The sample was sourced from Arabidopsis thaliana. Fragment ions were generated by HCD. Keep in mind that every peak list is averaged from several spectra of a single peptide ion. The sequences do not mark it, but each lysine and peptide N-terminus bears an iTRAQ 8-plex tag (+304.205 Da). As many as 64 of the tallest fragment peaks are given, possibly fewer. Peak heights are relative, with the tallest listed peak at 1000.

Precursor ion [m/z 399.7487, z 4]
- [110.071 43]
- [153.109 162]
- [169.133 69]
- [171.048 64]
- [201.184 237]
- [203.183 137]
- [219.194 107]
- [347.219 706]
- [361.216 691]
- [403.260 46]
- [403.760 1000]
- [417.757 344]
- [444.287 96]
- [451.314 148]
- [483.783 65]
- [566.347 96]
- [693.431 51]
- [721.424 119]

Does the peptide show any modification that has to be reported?
No modifications to list.

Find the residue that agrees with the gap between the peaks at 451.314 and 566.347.
gap=115.033; residue=aspartate (D); residue mass=115.027

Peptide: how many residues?
It has 8 residues.

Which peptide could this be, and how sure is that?
RPYIPVDK, probability 99%

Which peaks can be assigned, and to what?
451.31 [y1]; 566.35 [y2]; 721.42 [b3]; 361.22 [b3++]; 417.76 [b4++]; 693.43 [a3]